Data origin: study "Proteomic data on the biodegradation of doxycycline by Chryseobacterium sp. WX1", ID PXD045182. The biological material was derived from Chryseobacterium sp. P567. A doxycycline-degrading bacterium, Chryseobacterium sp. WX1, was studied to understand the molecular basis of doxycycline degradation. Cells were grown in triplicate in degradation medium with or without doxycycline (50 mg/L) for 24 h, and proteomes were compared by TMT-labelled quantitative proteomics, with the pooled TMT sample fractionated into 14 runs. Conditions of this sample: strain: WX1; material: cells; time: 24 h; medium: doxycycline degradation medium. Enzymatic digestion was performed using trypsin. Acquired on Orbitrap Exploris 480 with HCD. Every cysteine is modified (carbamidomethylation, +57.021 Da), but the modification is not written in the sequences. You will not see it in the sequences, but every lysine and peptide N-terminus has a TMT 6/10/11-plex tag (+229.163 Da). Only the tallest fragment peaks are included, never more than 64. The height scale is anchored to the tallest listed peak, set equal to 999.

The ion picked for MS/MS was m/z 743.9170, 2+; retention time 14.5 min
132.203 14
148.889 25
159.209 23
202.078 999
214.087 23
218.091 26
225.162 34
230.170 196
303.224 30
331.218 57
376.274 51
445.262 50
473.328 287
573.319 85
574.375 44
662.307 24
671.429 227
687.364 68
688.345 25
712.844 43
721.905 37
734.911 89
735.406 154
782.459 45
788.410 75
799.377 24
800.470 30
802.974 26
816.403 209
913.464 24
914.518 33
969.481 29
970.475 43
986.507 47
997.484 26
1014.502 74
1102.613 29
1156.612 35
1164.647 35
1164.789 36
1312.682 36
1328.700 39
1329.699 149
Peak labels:
230.170  cleaved tag
303.224  a1
331.218  b1
376.274  y1
445.262  b2
473.328  y2
573.319  b3
574.375  y3
671.429  y4
687.364  b4
734.911  precursor-H2O++
735.406  precursor-NH3++
782.459  y5-H2O
788.410  a5
799.377  b5-NH3
800.470  y5
816.403  b5
913.464  b6
914.518  y6
986.507  a7
997.484  b7-NH3
1014.502  b7
1156.612  y8
Matches:
  TNQNEPTPK [firm, 99%]
Elemental formula: C58[13C]8H109N15[15N]2O21
Precursor error: +0.1 ppm
Bond coverage: 8 of 8
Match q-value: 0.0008
Protein match: M42 family peptidase (EU348_21195, A0A411DT69)
Observed mass: 1485.819 Da